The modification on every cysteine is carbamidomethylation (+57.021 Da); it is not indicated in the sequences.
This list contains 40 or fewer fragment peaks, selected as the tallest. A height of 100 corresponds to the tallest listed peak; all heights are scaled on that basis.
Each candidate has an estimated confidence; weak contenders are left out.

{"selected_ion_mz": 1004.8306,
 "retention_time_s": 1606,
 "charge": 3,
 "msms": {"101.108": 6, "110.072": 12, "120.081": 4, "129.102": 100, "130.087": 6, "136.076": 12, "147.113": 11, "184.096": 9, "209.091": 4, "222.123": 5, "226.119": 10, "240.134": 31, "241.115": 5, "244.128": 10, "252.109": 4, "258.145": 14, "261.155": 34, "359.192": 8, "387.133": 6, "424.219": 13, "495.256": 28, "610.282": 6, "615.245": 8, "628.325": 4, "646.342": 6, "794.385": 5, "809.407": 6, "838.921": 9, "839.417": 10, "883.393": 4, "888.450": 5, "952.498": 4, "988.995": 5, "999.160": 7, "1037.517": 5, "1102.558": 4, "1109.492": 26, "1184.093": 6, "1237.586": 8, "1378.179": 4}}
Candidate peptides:
* KETSSLYK[Succinyl]LQFHNVKPECLDAYNK (0.99)
Modifications: succinylation on K8 | Mass error: +0.0 ppm | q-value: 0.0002 | Protein's organism: Mus musculus | Precursor neutral mass: 3011.470 Da | Residues whose order the peaks leave open: K1-E2, S4-L6, L9-F11, H12-N13, P16-E17, C18-L19
Peak identities: 101.108 (a1), 110.072 (immonium H), 120.081 (immonium F), 129.102 (y1-H2O), 130.087 (y1-NH3), 136.076 (immonium Y), 147.113 (y1), 240.134 (b2-H2O), 241.115 (b2-NH3), 244.128 (y2-NH3), 252.109 (int HN), 258.145 (b2), 261.155 (y2), 359.192 (b3), 387.133 (int PEC), 424.219 (y3), 495.256 (y4), 610.282 (y5), 615.245 (int PECLD), 628.325 (b6-H2O), 646.342 (b6), 794.385 (y13^2), 809.407 (b7), 838.921 (b13^2), 839.417 (b13^2+i), 883.393 (y7), 888.450 (b14^2), 952.498 (b15^2), 999.160 (p-NH3^3), 1037.517 (b8), 1109.492 (y9), 1237.586 (y10), 1378.179 (y22^2)

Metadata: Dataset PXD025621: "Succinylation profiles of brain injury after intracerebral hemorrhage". The material is from Mus musculus. Recorded for this sample: strain: C57BL/6; material: brain tissue; treatment: sham (saline injection); time: 3 days after surgery; extract: succinyllysine-enriched peptides. Digest: trypsin. Tandem mass spectra were obtained on Q Exactive HF by means of HCD fragmentation.